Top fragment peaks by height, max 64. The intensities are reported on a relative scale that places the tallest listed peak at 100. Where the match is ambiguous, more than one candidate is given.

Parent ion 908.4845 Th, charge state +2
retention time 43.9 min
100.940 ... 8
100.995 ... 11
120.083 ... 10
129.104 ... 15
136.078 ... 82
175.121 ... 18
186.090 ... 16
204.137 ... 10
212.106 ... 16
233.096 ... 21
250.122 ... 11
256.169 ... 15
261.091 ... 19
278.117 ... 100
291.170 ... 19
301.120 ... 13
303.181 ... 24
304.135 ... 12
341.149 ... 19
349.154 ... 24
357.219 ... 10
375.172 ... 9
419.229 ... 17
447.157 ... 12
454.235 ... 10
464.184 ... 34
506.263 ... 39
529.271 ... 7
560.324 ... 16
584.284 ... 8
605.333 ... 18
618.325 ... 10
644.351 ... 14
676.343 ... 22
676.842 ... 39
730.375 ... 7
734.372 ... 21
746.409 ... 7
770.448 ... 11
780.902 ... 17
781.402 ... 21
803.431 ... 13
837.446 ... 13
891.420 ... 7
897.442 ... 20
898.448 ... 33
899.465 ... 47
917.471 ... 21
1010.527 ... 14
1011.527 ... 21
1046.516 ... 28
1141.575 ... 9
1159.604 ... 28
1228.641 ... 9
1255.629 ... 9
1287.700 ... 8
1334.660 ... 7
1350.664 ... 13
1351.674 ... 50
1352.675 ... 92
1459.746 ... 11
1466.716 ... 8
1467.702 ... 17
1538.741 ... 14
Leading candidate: AALTGDKLENGWGSQIR - 99%
PTMs: none
Chemical formula: C78H126N24O26
Calculated monoisotopic mass: 1814.9275 Da
Explained intensity: 22%
Bonds covered: 11 of 16
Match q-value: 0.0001
Neutral mass: 1814.954 Da
Labelled peaks:
175.121  y1
560.324  y5
746.409  y6
803.431  y7
917.471  y8
1046.516  y9
1159.604  y10
1287.700  y11
644.351  y11²⁺
1459.746  y13
730.375  y13²⁺
780.902  y14²⁺
837.446  y15²⁺
256.169  b3
357.219  b4
529.271  b6
770.448  b8
1141.575  y10-H2O
301.120  int. ENG
781.402  y14²⁺+i
Another precursor seems to contribute: YNADPNELYEVSGASGK (2+, m/z 907.43): y2 204.137, b2 278.117, y3 291.170, b3 349.154, y5 419.229, b4 464.184, y6 506.263, y7 605.333, y9 897.442, y10 1010.527, y13 1350.664

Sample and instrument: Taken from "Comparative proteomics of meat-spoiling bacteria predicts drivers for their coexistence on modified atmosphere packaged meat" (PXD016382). Enzyme: trypsin. Note that the data were acquired on Q Exactive HF-X with HCD fragmentation.